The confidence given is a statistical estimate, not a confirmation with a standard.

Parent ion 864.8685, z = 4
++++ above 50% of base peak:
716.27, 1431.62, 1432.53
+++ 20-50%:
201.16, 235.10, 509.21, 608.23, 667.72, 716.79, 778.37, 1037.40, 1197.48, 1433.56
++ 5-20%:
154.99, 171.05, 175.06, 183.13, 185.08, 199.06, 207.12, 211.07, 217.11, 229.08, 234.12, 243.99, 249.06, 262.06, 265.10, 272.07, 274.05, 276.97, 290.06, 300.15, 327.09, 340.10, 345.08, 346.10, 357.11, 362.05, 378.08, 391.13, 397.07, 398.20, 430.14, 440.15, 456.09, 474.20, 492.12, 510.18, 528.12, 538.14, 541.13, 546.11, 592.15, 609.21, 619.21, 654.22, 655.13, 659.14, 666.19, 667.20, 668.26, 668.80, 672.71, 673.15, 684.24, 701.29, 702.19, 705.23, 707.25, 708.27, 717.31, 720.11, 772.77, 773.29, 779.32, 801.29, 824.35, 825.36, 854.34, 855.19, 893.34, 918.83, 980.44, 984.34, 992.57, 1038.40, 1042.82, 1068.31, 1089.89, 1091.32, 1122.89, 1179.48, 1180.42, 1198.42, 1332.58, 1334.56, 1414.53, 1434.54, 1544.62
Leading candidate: EVEC(+57.02)TTYSEIC(+57.02)TM(+15.99)EYIPHC(+57.02)GSDGIVYGNR [firm, 99%]
Modified residues: carbamidomethylation on C4, carbamidomethylation on C11, oxidation on M13 and carbamidomethylation on C19; Chemical formula: C144H218N38O53S4; Theoretical neutral mass: 3455.4414 Da; Precursor mass error: +1.0 ppm; Explained intensity: 54%; Order not fixed by the main ion series: E1-V2, E3-T5, Y7-I10, C11-T12, G23-I24, G27-N28
Marked peaks:
* 175.06 = y1
* 201.16 = a2
* 211.07 = b2-H2O
* 229.08 = b2
* 272.07 = y2-NH3
* 340.10 = b3-H2O
* 346.10 = y3
* 492.12 = y4-NH3
* 509.21 = y4
* 608.23 = y5
* 609.21 = y5 isotope
* 619.21 = b5
* 667.72 = y12 2+
* 716.27 = y13 2+
* 720.11 = b6
* 772.77 = y14 2+
* 778.37 = y7
* 779.32 = y7 isotope
* 854.34 = y15 2+
* 893.34 = y8
* 918.83 = y16 2+
* 980.44 = y9
* 992.57 = y17 2+
* 1037.40 = y10
* 1038.40 = y10 isotope
* 1122.89 = y19 2+
* 1180.42 = y11-NH3
* 1197.48 = y11
* 1198.42 = y11 isotope
* 1334.56 = y12
* 1414.53 = y13-NH3
* 1431.62 = y13
* 1432.53 = y13 isotope
* 1544.62 = y14

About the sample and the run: Protease used: trypsin. Fragmentation = HCD. Fragments were measured at unit resolution, so match them within 0.5 m/z.